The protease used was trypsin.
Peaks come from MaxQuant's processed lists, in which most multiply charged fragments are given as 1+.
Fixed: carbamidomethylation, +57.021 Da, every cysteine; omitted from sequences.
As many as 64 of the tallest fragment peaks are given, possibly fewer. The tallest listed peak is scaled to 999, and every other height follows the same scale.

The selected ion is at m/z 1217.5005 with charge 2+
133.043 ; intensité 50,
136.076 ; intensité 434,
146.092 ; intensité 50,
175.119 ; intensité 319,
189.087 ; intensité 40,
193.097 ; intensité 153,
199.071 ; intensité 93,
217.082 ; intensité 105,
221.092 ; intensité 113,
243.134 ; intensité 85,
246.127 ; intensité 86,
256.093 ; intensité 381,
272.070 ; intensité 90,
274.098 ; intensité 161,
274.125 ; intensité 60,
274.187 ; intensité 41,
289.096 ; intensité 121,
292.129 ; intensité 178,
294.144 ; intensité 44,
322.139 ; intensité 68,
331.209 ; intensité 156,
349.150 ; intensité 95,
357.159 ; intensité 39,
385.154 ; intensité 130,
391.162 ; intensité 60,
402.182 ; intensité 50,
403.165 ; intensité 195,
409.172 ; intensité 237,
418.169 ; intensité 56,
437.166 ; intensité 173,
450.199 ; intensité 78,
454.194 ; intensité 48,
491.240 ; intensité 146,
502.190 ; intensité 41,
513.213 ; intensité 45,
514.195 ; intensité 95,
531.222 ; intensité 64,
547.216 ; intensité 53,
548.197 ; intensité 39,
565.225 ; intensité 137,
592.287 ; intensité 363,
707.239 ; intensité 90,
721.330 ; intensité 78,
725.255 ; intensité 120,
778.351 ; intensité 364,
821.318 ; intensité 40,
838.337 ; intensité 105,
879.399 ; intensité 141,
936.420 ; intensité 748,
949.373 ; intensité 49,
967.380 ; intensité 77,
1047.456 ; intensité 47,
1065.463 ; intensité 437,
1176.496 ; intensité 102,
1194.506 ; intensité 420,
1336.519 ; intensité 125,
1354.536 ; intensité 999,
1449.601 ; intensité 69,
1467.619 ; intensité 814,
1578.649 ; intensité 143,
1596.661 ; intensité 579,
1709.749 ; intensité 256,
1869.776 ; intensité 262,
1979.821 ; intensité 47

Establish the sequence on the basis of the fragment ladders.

The uncharged mass of the precursor at m/z 1217.5005 (2+) is 2432.986 Da.

y series from the C-terminal end, starting value H2O + H+ (19.018):
y1 175.119: +156.101 = R
y2 274.187: +99.068 = V
y3 331.209: +57.022 = G
y4 491.240: +160.031 = C(+57.02)
y5 592.287: +101.047 = T
y6 721.330: +129.043 = E
y7 778.351: +57.021 = G
y8 879.399: +101.048 = T
y9 936.420: +57.021 = G
y10 1065.463: +129.043 = E
y11 1194.506: +129.043 = E
y12 1354.536: +160.030 = C(+57.02)
y13 1467.619: +113.083 = L/I
y14 1596.661: +129.042 = E
y15 1709.749: +113.088 = L/I
y16 1869.776: +160.027 = C(+57.02)
Going from the last y ion to the whole peptide (MH+): 564.22 = a gap, left open

Reading the b ions from the N-terminus, with a proton (1.007) as the start:
b2 217.082: +216.075 = tentatively D + T, or E + S, order unknown
b4 437.166: +220.084 = tentatively G + Y, order unknown
b5 565.225: +128.059 = Q
b6 725.255: +160.030 = C(+57.02)
b7 838.337: +113.082 = L/I
b8 967.380: +129.043 = E

Combined: <216.075><220.084>QCLELCEEGTGETCGVR. These steps give only the mass of each gap. L stands for leucine or isoleucine, which have the same mass.

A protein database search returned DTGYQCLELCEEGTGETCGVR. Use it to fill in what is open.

- DT: calculated 216.075, observed 216.075
- GY: calculated 220.085, observed 220.084
Whole peptide: calculated 2432.988 Da, measured 2432.986.

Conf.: very strong
Fragment matches:
immonium C(cam)	133.043
immonium Y	136.076
y1	175.119
a2	189.087
GY-28 internal	193.097
b2-18	199.071
b2	217.082
GY internal	221.092
LE internal	243.134
b3-18	256.093
y2	274.187
QC internal	289.096
YQ internal	292.129
TGY internal	322.139
y3	331.209
GYQ internal	349.150
CLE-18 internal	385.154
QCL internal	402.182
CLE internal	403.165
a4	409.172
b4	437.166
TGYQ internal	450.199
y4	491.240
QCLE internal	531.222
b5-18	547.216
b5-17	548.197
b5	565.225
y5	592.287
b6-18	707.239
y6	721.330
b6	725.255
y7	778.351
b7-17	821.318
b7	838.337
y8	879.399
y9	936.420
b8-18	949.373
b8	967.380
y10-18	1047.456
y10	1065.463
y11-18	1176.496
y11	1194.506
y12-18	1336.519
y12	1354.536
y13-18	1449.601
y13	1467.619
y14-18	1578.649
y14	1596.661
y15	1709.749
y16	1869.776
y17-18	1979.821